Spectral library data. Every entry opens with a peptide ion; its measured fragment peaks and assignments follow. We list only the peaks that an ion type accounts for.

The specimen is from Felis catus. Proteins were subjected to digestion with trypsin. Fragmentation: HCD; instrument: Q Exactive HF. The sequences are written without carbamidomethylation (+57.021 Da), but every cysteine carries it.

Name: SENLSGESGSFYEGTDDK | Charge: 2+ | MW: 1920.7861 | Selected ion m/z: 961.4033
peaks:
147.1125/5% [y1], 189.0873/29% [a2], 199.0705/7% [b2-H2O],
200.1393/40% [internal NL-CO], 201.1236/5% [internal LS], 217.0825/93% [b2],
228.1339/25% [internal NL], 244.0928/6% [internal EN], 262.1394/34% [y2],
313.1138/7% [b3-H2O], 315.1657/6% [internal NLS], 331.1251/100% [b3],
377.1673/15% [y3], 416.2129/13% [a4], 444.2095/15% [b4],
478.2123/15% [y4], 517.2253/6% [y5-H2O], 535.2361/74% [y5],
646.2677/13% [y6-H2O], 664.2804/43% [y6], 827.3441/36% [y7],
974.4129/27% [y8], 1061.4425/6% [y9], 1118.4742/22% [y10],
1205.4995/39% [y11], 1391.5570/37% [y13], 1478.5916/43% [y14]
$$$$
Confidence: 99%

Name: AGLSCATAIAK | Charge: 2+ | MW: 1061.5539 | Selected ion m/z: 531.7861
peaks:
84.0815/10% [imm K-NH3], 86.0972/100% [imm L/I], 101.0715/6% [a2],
129.0658/4% [b2], 129.1024/17% [y1-H2O], 130.0863/8% [y1-NH3],
143.1181/5% [internal GL-CO], 147.1131/16% [y1], 171.1130/4% [internal GL],
201.1237/10% [y2-NH3], 218.1496/9% [y2], 242.1493/4% [b3],
248.0703/2% [internal SC], 258.1447/8% [internal GLS], 331.2323/4% [y3],
503.3260/2% [y5], 574.3578/8% [y6], 734.3838/5% [y7],
821.4204/13% [y8]
$$$$
Confidence: 99%